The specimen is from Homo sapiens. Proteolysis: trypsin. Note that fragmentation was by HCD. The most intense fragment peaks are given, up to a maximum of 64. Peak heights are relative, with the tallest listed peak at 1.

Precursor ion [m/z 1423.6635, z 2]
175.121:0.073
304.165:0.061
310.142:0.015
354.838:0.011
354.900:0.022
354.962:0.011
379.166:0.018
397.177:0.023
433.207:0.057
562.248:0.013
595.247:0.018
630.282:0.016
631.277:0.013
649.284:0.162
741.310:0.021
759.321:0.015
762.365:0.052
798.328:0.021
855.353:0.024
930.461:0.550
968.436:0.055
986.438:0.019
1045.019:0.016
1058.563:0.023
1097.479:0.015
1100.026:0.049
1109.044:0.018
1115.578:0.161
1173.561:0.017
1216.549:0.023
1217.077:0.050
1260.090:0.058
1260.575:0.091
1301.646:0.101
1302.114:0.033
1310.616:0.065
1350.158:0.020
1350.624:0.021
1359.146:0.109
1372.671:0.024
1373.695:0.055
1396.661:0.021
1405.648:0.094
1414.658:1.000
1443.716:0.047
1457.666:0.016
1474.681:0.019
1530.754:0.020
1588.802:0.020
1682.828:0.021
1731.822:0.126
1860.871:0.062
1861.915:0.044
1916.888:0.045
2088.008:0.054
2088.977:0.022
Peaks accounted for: y1 +R at 175.121, y2 +E at 304.165, y3 +E at 433.207, y4 +E at 562.248, y5 +S at 649.284, y6 +L at 762.365, y8 +PA at 930.461, y9 +K at 1058.563, y10 +G at 1115.578, y12 +GE at 1301.646, y13 +A at 1372.671, y14 +A at 1443.716, y15 +S at 1530.754, y18 +GSG at 1731.822, y19 +E at 1860.871, y22 +GGL at 2088.008, y26^2 at 1260.090, y27^2 +T at 1310.616, y28^2 +P at 1359.146, b7 at 759.321, b10 +GGL at 986.438, b21 at 1916.888, y5-18 at 631.277, y23-17^2 at 1100.026, y27-17^2 at 1302.114, y28-17^2 at 1350.624, b3-18 at 310.142, b4-18 at 397.177, b7-18 at 741.310, b8-18 at 798.328, b9-18 at 855.353, b10-18 at 968.436, b11-18 at 1097.479, precursor-18^2 at 1414.658, internal PTSSEQ at 630.282
Plausible peptides:
1. EPTSSEQGGLEGSGSAAGEGKPALSEEER, probability 0.98
PTMs: none
Chemical formula: C114H184N34O51
Theoretical neutral mass: 2845.2850 Da
Explained intensity: 84%
Source protein: UBX domain-containing protein 1 (UBXN1, Q04323)
Species: Homo sapiens
Neutral mass: 2845.312 Da
Residues whose order the peaks leave open: S4-Q7, G8-L10, G12-G14, G18-E19, P22-A23